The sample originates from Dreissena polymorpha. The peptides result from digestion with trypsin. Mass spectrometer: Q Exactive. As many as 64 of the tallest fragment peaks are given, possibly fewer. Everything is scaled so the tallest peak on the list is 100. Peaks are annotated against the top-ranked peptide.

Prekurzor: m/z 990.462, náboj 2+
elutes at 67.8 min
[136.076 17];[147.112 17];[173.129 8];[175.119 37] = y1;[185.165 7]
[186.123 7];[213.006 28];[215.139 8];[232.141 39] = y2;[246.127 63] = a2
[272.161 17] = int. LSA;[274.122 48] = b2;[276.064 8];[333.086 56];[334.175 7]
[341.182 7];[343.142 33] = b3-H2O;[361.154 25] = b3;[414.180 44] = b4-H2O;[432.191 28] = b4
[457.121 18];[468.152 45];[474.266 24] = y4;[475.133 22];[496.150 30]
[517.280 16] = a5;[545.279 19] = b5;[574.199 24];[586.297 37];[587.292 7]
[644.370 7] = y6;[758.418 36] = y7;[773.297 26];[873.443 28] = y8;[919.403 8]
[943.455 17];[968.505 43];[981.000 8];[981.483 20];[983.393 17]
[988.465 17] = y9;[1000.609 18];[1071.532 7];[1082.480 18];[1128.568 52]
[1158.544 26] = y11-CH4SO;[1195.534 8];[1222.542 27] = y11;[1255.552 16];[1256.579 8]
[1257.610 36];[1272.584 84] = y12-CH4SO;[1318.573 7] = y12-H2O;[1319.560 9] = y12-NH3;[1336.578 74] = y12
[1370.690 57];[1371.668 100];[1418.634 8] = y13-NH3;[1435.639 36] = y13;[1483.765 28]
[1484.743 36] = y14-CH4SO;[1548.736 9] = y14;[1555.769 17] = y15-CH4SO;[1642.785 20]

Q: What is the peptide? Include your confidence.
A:
1) C[Carbamidomethyl]LSALVNSM[Oxidation]DDNGLLEGR: 0.99

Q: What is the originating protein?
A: Transglutaminase-like domain-containing protein (DPMN_180250, A0A9D4EDV7), residues 265 to 282.

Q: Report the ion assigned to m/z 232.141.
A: m/z 232.141 is due to y2, that is, the last 2 residues (GR), charge 1+.